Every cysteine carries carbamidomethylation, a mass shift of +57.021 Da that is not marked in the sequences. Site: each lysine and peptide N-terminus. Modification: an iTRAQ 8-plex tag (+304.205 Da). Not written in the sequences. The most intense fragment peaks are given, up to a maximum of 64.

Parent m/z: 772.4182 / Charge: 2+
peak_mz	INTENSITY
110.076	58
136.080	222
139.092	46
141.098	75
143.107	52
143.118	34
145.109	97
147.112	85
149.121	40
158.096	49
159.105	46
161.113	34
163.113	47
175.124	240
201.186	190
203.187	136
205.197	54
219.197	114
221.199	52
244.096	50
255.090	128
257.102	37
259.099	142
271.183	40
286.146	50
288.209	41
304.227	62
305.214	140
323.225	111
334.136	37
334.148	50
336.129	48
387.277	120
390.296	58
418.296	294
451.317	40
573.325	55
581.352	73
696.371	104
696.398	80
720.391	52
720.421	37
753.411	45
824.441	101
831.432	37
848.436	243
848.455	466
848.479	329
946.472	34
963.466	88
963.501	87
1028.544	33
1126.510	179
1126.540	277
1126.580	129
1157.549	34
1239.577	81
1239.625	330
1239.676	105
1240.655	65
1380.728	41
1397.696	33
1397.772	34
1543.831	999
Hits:
1. LYDGAFGEVLR [0.99]
Modifications: only the fixed ones; Molecular formula: C64[13C]7H110N17[15N]O20; Precursor error: -8.4 ppm; Intensity explained: 41%; Backbone bonds with an ion: 8 of 10
Marked peaks: 1543.831: parent, 848.455: y8, 418.296: b1, 1126.540: y10, 305.214: intact tag, 387.277: y3, 824.441: b5, 963.501: y9, 696.398: b3, 581.352: b2, 390.296: a1, 573.325: y5, 720.391: y6, 753.411: b4, 831.432: y8-NH3, 334.136: int FGE, 946.472: y9-NH3, 1028.544: b7

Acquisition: The material is from Arachis hypogaea. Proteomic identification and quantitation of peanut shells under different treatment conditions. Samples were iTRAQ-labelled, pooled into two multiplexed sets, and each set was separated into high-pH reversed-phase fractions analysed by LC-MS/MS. Protease for the digest: trypsin. Data were collected on TripleTOF 5600.